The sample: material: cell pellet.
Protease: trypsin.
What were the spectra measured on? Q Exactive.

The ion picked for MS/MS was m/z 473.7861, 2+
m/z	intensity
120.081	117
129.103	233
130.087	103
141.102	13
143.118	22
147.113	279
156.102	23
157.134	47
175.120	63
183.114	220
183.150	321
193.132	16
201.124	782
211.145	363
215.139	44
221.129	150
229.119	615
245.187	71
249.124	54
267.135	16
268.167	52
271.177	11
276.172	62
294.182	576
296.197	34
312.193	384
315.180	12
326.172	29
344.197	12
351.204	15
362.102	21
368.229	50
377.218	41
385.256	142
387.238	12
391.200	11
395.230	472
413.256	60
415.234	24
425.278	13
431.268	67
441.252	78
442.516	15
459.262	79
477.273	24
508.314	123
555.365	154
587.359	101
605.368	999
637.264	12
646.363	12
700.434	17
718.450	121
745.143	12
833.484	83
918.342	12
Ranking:
1. LDIPLTFK - 0.99
Mods: none; Calculated mass: 945.5535 Da; Precursor mass error: +4.4 ppm; Intensity explained: 81%; Bonds covered: 7 of 7; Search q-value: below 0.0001; Order not fixed by the main ion series: none
Interpreted peaks: 147.113: y1, 294.182: y2, 395.230: y3, 508.314: y4, 605.368: y5, 718.450: y6, 833.484: y7, 229.119: b2, 129.103: y1-H2O, 130.087: y1-NH3, 377.218: y3-H2O, 587.359: y5-H2O, 201.124: a2, 183.150: internal-IP-CO, 211.145: internal-IP, 215.139: internal-LT, 221.129: internal-TF-CO, 249.124: internal-TF, 312.193: internal-PLT, 326.172: internal-DIP, 425.278: internal-IPLT, 459.262: internal-PLTF, 120.081: imm(F)
Likely interfering peptide: FKDMDLIGIPIR, charge 3, m/z 473.27; its peaks: 175.120: y1, 276.172: b2, 385.256: y3, 391.200: b3, 555.365: y5, 637.264: b5